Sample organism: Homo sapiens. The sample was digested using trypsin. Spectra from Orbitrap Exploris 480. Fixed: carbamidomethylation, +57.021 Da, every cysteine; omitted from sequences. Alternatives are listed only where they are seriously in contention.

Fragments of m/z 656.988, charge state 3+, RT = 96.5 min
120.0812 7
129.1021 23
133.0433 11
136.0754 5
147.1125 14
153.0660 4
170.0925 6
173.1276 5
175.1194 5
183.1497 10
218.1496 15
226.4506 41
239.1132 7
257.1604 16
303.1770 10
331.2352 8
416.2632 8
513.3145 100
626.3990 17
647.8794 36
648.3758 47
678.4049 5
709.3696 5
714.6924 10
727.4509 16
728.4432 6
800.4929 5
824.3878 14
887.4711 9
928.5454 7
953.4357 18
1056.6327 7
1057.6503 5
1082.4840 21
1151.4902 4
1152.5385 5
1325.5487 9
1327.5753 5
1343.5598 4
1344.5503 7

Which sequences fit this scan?
FLRYEDEECTLPIAGR 0.99

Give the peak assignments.
y1 175.12; y3 303.18; y4 416.26; y5 513.31; y5^2 257.16; y6 626.40; y7 727.45; y8 887.47; b5 709.37; b6 824.39; b7 953.44; b8 1082.48; b10 1343.56; b10-18 1325.55; imm F 120.08; imm C(cam) 133.04; imm Y 136.08

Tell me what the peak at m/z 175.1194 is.
You are looking at y1 at m/z 175.1194, which corresponds to the last residue (R), charge 1+.

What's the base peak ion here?
m/z 513.3145, ion y5, the last 5 residues (PIAGR), charge 1+.

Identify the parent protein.
Fibrillin-1 (FBN1, P35555), residues 959 to 974.

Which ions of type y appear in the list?
y1, y3, y4, y5, y6, y7 and y8.